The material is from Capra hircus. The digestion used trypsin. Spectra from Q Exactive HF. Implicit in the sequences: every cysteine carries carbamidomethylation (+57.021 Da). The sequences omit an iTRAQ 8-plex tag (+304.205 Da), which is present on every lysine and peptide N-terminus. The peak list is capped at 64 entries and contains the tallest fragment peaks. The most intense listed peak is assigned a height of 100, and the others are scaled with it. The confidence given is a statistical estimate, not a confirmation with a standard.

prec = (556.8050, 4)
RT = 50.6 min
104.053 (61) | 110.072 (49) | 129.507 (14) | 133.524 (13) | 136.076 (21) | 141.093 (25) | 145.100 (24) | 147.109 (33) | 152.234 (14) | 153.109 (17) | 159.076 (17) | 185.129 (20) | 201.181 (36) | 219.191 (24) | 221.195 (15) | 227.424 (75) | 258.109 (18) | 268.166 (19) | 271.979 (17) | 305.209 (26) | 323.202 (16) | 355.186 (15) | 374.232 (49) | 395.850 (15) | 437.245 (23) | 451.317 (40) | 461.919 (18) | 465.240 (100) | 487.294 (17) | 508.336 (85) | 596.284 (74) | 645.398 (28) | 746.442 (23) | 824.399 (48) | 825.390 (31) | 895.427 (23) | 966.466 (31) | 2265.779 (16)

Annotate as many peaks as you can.
- 465.24: b1
- 508.34: y2
- 596.28: b2
- 104.05: Imm-M
- 110.07: Imm-H
- 824.40: b4
- 451.32: y1
- 966.47: b6
- 645.40: y3
- 305.21: whole tag
- 437.25: a1
- 895.43: b5
- 746.44: y4
- 185.13: int AL
- 258.11: int DAA
- 487.29: y6++
- 323.20: y3++

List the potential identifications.
CMLDAALATLNTHGK (99%)

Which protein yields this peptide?
Ribosomal protein lateral stalk subunit P0 (RPLP0, A0A8C2RLL1), residues 1275 to 1289; number of other genes with the same peptide: 1.

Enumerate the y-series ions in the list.
y1, y2, y3, y4 and y6.

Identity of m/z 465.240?
Peak at m/z 465.240, assigned b1: the first residue (C), charge 1+.

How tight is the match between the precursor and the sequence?
Calculated m/z 556.8064 implies an error of -2.5 ppm.